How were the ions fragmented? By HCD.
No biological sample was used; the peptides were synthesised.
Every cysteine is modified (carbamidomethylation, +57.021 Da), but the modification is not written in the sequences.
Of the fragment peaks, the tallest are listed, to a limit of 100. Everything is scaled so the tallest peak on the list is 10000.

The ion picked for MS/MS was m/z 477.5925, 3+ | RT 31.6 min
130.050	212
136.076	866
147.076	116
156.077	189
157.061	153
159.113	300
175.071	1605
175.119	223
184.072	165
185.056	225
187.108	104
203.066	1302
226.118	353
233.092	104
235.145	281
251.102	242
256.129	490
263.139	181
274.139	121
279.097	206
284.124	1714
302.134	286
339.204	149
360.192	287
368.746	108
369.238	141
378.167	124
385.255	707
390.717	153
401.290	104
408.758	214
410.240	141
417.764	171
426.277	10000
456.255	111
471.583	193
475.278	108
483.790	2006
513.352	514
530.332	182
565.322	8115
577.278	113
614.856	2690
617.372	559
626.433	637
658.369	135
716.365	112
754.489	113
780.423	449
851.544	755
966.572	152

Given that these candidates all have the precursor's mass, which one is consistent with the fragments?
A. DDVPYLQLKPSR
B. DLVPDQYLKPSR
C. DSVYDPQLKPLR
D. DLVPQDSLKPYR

Answer: C
Tally of matched b and y ions: 2 for A, 2 for B, 14 for C and 2 for D.

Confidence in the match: 99%
Explained peaks: 175.12 is y1, 385.26 is y3, 513.35 is y4, 626.43 is y5, 754.49 is y6, 851.54 is y7, 426.28 is y7²⁺, 966.57 is y8, 483.79 is y8²⁺, 565.32 is y9²⁺, 614.86 is y10²⁺, 410.24 is y10³⁺, 658.37 is y11²⁺, 203.07 is b2, 302.13 is b3, 369.24 is y6-NH3²⁺, 417.76 is y7-NH3²⁺, 475.28 is y8-NH3²⁺, 185.06 is b2-H2O, 284.12 is b3-H2O, 175.07 is a2, 274.14 is a3, 159.11 is internal SV-CO, 187.11 is internal SV, 226.12 is internal PQ, 235.15 is internal VY-CO, 251.10 is internal YD-CO, 263.14 is internal VY, 279.10 is internal YD, 339.20 is internal PQL, 378.17 is internal VYD, 136.08 is immonium Y